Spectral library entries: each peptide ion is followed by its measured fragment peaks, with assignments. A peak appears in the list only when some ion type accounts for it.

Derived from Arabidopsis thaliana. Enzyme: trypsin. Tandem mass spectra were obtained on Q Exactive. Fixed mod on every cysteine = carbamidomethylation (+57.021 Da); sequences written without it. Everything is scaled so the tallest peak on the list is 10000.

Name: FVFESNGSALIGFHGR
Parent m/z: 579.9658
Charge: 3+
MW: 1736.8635
"mass","Relative","Ion"
"120.082","10000","immonium F"
"175.121","1078","y1"
"216.100","509","internal-GSA"
"219.151","3083","a2"
"232.143","469","y2"
"247.145","945","b2"
"369.202","512","y3"
"573.292","2732","y5"
"686.384","2009","y6"
"707.320","770","b6-17"
"799.467","941","y7"
"870.506","828","y8"
"957.533","470","y9"
"1014.553","650","y10"
"1215.627","624","y12"
Estimated confidence: confident

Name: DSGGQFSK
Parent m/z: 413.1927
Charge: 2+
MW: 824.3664
"mass","Relative","Ion"
"120.082","2720","immonium F"
"127.051","4277","internal-SG-18"
"129.103","9189","y1-18"
"130.087","4612","y1-17"
"145.062","2135","internal-SG"
"147.114","8896","y1"
"175.072","9834","a2"
"185.057","2429","b2-18"
"186.088","996","internal-GQ"
"203.068","2262","b2"
"216.135","895","y2-18"
"234.147","3950","y2"
"242.078","945","b3-18"
"243.110","2854","internal-GGQ"
"330.145","579","internal-SGGQ"
"381.218","3748","y3"
"492.249","1381","y4-17"
"566.297","3596","y5"
"606.295","905","y6-17"
"623.319","10000","y6"
"710.346","984","y7"
Estimated confidence: confident

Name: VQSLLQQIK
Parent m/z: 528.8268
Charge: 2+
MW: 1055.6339
"mass","Relative","Ion"
"129.103","4199","y1-18"
"130.087","2277","y1-17"
"147.114","2737","y1"
"173.130","1760","internal-SL-28"
"183.114","1000","internal-SL-18"
"200.140","871","a2"
"201.124","1833","internal-SL"
"211.109","3606","b2-17"
"216.100","389","internal-QS"
"228.136","4321","b2"
"242.151","1150","internal-LQ"
"257.126","1543","internal-QQ"
"260.198","1017","y2"
"297.158","1042","b3-18"
"314.208","831","internal-SLL"
"315.168","1248","b3"
"370.210","1136","internal-LQQ"
"371.233","1567","y3-17"
"388.257","1248","y3"
"442.269","1021","internal-QSLL"
"470.288","2001","y8-18^2"
"498.304","897","y4-18"
"499.294","1600","y4-17"
"516.320","2157","y4"
"629.402","3245","y5"
"742.490","1980","y6"
"829.518","10000","y7"
"940.549","2107","y8-17"
Estimated confidence: confident